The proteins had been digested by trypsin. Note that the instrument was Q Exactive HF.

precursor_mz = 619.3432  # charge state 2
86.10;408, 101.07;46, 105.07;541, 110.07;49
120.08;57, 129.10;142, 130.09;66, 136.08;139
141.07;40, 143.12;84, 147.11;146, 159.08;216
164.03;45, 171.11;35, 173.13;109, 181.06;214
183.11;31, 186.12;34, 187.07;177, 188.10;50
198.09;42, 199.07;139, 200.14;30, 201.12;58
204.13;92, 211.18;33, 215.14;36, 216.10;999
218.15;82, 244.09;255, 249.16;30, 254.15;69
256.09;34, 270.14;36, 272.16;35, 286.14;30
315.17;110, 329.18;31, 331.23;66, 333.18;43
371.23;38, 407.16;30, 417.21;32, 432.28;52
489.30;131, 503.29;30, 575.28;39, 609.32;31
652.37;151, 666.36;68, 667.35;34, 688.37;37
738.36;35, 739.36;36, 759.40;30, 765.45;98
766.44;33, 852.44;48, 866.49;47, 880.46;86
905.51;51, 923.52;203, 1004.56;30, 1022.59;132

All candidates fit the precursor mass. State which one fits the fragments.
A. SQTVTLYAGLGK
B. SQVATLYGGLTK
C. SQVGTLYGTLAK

Candidate C, SQVGTLYGTLAK. How many b and y ions does each candidate match? 4 for A, 5 for B and 12 for C.

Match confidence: almost certain
Peaks accounted for:
ion	m/z
y1	147.11
y2	218.15
y3	331.23
y4	432.28
y5	489.30
y6	652.37
y7	765.45
y8	866.49
y9	923.52
y10	1022.59
b2	216.10
b3	315.17
y1-H2O	129.10
y1-NH3	130.09
y2-H2O	200.14
y2-NH3	201.12
y9-H2O	905.51
b2-H2O	198.09
b2-NH3	199.07
a2	188.10
int. GT-H2O	141.07
int. GT	159.08
int. TL	215.14
int. GTL-H2O	254.15
int. GTL	272.16
int. VGTL	371.23
imm(L/I)	86.10
imm(Q)	101.07
imm(Y)	136.08